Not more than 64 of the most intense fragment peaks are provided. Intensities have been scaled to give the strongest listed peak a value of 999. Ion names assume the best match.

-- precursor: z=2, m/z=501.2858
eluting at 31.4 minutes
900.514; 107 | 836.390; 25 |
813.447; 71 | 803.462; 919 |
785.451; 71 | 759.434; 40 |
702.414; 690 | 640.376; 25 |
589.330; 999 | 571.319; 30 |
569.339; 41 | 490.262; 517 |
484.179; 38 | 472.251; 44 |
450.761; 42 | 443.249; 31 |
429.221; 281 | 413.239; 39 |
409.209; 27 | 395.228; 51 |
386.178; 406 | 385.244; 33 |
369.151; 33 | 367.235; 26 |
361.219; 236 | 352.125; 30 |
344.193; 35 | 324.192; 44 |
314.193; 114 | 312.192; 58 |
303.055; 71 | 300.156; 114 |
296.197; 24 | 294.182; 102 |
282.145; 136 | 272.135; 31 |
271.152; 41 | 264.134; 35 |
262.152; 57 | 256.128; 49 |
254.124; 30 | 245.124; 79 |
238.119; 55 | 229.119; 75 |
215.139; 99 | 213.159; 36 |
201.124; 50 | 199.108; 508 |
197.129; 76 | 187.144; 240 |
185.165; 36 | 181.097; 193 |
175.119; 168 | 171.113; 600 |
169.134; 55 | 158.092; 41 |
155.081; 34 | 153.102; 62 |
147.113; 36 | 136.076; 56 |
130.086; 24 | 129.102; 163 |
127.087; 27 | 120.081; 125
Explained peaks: 175.12 y1, 262.15 y2, 361.22 y3, 490.26 y4, 589.33 y5, 702.41 y6, 803.46 y7, 900.51 y8, 450.76 y8++, 199.11 b2, 300.16 b3, 413.24 b4, 158.09 y1-NH3, 245.12 y2-NH3, 344.19 y3-NH3, 472.25 y4-H2O, 571.32 y5-H2O, 785.45 y7-H2O, 181.10 b2-H2O, 282.15 b3-H2O, 395.23 b4-H2O, 171.11 a2, 385.24 a4, 185.17 internal LV-CO, 187.14 internal TL-CO, 197.13 internal TL-H2O, 201.12 internal VE-CO, 213.16 internal LV, 215.14 internal TL, 229.12 internal VE, 294.18 internal PTL-H2O, 312.19 internal PTL, 443.25 internal TLVE
Interpretation: TPTLVEVSR
Estimated confidence: confident
Elemental formula: C43H76N12O15
Calculated monoisotopic mass: 1000.5553 Da
Precursor mass error: +1.7 ppm
Intensity explained: 75%
Cleavages seen: 8 of 8
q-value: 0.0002
Order not shown by the fragments: none

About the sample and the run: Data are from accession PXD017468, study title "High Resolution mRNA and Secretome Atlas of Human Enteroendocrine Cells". Species of origin: Homo sapiens. Conditions of this sample: material: organoid conditioned medium; treatment: forskolin; dose: 10 µM; time: 24 h secretion after 5 days differentiation; extract: 10 kDa filtrate, endogenous peptides. Digestion enzyme: trypsin. Instrument = Q Exactive HF; fragmentation = HCD.